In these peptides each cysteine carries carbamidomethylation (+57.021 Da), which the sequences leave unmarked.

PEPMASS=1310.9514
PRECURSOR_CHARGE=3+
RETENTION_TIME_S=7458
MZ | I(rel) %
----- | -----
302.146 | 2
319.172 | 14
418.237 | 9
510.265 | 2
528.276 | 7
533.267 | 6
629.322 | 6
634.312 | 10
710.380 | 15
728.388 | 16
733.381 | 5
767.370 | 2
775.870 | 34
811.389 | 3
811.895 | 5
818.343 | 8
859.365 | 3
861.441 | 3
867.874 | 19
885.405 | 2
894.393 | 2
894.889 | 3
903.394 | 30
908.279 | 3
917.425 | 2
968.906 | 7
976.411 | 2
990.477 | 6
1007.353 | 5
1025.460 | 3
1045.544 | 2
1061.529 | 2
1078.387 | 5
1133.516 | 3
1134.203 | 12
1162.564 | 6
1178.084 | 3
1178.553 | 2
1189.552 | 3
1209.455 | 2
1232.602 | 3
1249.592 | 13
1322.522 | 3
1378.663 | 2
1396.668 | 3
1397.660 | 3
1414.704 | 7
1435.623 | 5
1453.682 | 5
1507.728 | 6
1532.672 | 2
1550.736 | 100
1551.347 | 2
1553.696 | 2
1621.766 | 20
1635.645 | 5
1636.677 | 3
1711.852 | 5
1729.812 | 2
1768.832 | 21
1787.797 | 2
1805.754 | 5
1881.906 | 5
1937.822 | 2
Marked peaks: y15 (1550.74), y15++ (775.87), y17 (1768.83), y16 (1621.77), b8 (728.39), b8-H2O (710.38), y3 (319.17), y12 (1249.59), y6 (634.31), y4 (418.24), b6 (528.28), y11 (1162.56), y5 (533.27), y9 (990.48), b7 (629.32), y18 (1881.91), y7 (733.38), b16 (1635.65), y16++ 13C (811.90), b18 (1805.75), y14 (1453.68), y8 (861.44), b12 (1189.55), y13 13C (1397.66), y13 (1396.67), y16++ (811.39), y3-NH3 (302.15), y13-H2O (1378.66), b18-H2O (1787.80), y10 (1061.53), y15-NH3++ (767.37), b6-H2O (510.27)
Assignment: AASQGLTVSENMSDDEVAMLIFAPGFSTAEQVTDVSGR
Assignment confidence: confident
Modified residues: none | Formula: C166H264N44O62S2 | Mass error: +0.6 ppm | Intensity explained: 68% | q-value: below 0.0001 | Source protein: Chemotaxis protein CheA (cheA, P07363) | Protein positions: 434-471 | Taxon: Escherichia coli

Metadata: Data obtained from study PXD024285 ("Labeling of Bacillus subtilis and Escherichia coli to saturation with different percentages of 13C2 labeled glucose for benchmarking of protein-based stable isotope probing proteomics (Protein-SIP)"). Species listed for the study: Escherichia coli and Bacillus subtilis subsp. subtilis 6051-HGW. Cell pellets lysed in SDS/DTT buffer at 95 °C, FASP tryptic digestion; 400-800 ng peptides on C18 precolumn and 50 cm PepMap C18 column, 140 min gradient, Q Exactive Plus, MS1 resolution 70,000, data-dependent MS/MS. The sample: strain: K12; material: cells; medium: M9 minimal medium with glucose; treatment: glucose-2-13C labeling; dose: 0% 13C2 glucose (natural abundance). Digestion of the proteins employed trypsin. MS/MS on Q Exactive Plus, fragmentation by HCD.